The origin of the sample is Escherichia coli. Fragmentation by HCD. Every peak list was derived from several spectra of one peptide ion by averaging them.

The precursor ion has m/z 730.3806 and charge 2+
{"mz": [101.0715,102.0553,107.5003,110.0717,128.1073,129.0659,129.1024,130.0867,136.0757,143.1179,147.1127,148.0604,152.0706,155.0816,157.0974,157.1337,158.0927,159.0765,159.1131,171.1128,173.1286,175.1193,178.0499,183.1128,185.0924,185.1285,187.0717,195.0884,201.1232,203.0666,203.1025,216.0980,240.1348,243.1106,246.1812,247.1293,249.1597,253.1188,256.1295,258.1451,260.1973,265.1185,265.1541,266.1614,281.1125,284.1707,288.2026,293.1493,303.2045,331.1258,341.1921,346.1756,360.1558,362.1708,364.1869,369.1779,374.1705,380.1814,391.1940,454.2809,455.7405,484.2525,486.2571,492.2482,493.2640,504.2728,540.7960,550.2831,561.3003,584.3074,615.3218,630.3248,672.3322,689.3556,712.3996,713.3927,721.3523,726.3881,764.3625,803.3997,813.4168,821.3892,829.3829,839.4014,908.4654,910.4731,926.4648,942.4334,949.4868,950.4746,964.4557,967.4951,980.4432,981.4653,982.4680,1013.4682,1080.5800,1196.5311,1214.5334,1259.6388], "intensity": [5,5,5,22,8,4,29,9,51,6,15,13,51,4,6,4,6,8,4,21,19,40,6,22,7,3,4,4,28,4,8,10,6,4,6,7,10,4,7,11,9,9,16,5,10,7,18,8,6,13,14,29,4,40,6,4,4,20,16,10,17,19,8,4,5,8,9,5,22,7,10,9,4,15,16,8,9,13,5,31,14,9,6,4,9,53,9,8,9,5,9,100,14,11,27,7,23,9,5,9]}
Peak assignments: y1 +K = 147.1127, y2 +H = 284.1707, y3 +G = 341.1921, y4 +I = 454.2809, y7 +GSQ = 726.3881, y8 +S = 813.4168, y9 +P = 910.4731, y9++ = 455.7405, y10 +G = 967.4951, y10++ = 484.2525, y11 +L = 1080.5800, y11++ = 540.7960, y12 +Y(ox) = 1259.6388, y12++ = 630.3248, b2 +VT = 201.1232, b3 +Y(ox) = 380.1814, b4 +L = 493.2640, b5 +G = 550.2831, y1-H2O = 129.1024, y1-NH3 = 130.0867, y2-H2O = 266.1614, y10-H2O = 949.4868, y10-NH3 = 950.4746, y13-NH3++ = 672.3322, b2-H2O = 183.1128, b3-H2O = 362.1708, a2 = 173.1286, int LG-CO = 143.1179, int GP = 155.0816, int PS-CO = 157.0974, int LG = 171.1128, int PS = 185.0924, int GH = 195.0884, int SQ = 216.0980, int TY(ox)-CO = 253.1188, int Y(ox)L-CO = 265.1541, int TY(ox) = 281.1125, int Y(ox)L = 293.1493, int SGSQ = 360.1558, immonium Q = 101.0715, immonium H = 110.0717, immonium Y = 136.0757
Proposed peptides:
#1 VTY(ox)LGPSGSQIGHK [more likely than not, 70%]
#2 VTY(ox)IGPSGSQIGHK [less likely, 30%]